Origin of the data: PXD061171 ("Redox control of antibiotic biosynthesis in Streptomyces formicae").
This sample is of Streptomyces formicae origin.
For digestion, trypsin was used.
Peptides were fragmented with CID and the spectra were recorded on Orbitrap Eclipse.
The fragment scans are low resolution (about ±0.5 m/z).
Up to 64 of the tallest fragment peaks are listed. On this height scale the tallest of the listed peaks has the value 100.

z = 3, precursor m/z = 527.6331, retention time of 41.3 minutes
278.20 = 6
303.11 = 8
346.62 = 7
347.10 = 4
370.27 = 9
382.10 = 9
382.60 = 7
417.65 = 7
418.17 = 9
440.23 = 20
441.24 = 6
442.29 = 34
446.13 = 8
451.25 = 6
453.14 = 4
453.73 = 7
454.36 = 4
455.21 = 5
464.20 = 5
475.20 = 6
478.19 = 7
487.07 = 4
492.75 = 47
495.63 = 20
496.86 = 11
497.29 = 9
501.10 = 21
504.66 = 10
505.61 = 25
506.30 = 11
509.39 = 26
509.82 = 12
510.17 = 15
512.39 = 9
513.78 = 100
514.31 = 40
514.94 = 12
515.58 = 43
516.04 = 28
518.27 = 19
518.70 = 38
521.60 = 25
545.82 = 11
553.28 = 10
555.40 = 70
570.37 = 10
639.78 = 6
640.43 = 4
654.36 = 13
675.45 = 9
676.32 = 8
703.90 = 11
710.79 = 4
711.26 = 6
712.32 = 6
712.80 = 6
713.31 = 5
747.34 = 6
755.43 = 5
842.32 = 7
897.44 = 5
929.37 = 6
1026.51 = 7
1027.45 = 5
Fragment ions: 303.11 (y3) | 440.23 (y4) | 553.28 (y5) | 654.36 (y6) | 755.43 (y7) | 842.32 (y8) | 929.37 (y9) | 1026.51 (y10) | 513.78 (y10²⁺) | 570.37 (y11²⁺) | 442.29 (b1) | 555.40 (b2) | 278.20 (b2²⁺) | 370.27 (b4²⁺) | 464.20 (b6²⁺) | 639.78 (b9²⁺) | 446.13 (b10³⁺) | 703.90 (b11²⁺) | 521.60 (p-H2O³⁺) | 441.24 (y4 M+1) | 1027.45 (y10 M+1)
Sequence: [TMTpro]-HLPSSTTLHGAR 99%
Mods: a TMTpro tag on the N-terminus
Calculated mass: 1579.8755 Da
Share of listed intensity explained: 40%
Cleavages seen: 11 of 11
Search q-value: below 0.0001
Source protein: DUF397 domain-containing protein (KY5_0380, A0A291Q1L9)
Protein's organism: Streptomyces formicae
Neutral mass: 1579.877 Da
Stretches of unproven order: none